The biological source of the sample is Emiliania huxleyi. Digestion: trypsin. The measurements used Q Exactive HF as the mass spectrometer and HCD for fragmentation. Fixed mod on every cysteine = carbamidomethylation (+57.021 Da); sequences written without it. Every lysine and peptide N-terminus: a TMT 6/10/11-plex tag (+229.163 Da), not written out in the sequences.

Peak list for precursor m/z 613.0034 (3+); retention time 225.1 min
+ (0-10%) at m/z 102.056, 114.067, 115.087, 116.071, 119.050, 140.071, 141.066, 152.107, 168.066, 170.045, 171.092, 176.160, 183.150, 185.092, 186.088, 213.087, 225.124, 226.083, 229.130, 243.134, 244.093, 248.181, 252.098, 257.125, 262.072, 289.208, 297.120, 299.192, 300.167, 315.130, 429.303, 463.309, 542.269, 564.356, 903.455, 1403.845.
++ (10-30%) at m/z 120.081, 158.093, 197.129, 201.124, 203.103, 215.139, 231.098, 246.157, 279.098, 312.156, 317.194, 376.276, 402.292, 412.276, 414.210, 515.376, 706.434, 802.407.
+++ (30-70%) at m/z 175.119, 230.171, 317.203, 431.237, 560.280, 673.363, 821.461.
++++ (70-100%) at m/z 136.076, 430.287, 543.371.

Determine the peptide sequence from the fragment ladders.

Since the precursor at m/z 613.0034 has charge 3+, its neutral mass is 1835.988 Da.

The y series is read from the C-terminus and starts from water plus a proton (19.018):
y1 175.119: +156.101 = R
y2 246.157: +71.038 = A
y3 317.194: +71.037 = A
y4 431.237: +114.043 = N
y5 560.280: +129.043 = E
y6 673.363: +113.083 = L/I
y7 802.407: +129.044 = E
y8 903.455: +101.048 = T
Mass difference, last y ion to MH+: 933.54 = an unresolved gap

Beginning at a proton (1.007), read the b ions from the N-terminus:
b1 317.203: +316.196 = S with the terminal +229.16
b2 430.287: +113.084 = L/I
b3 543.371: +113.084 = L/I
b4 706.434: +163.063 = Y
b5 821.461: +115.027 = D

From b 821.461, y 903.455 and the neutral mass: 113.09 = L/I

The peptide in the match is SIIYDLTELENAAR, at 1835.983 Da by calculation. The mass differences alone cannot distinguish L from I.

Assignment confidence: very strong, 99%
Assigned peaks: 175.119 y1, 246.157 y2, 317.194 y3, 431.237 y4, 560.280 y5, 673.363 y6, 802.407 y7, 903.455 y8, 317.203 b1, 430.287 b2, 543.371 b3, 706.434 b4, 821.461 b5, 158.093 y1-NH3, 229.130 y2-NH3, 300.167 y3-NH3, 414.210 y4-NH3, 542.269 y5-H2O, 412.276 b2-H2O, 289.208 a1, 402.292 a2, 515.376 a3, 186.088 internal-NA, 197.129 internal-LT-H2O, 203.103 internal-TE-CO, 213.087 internal-TE-H2O, 215.139 internal-LT, 225.124 internal-EL-H2O, 226.083 internal-EN-H2O, 231.098 internal-TE, 243.134 internal-EL, 244.093 internal-EN, 257.125 internal-NAA, 279.098 internal-YD, 297.120 internal-ENA-H2O, 315.130 internal-ENA, 102.056 imm(E), 136.076 imm(Y), 230.171 tag ion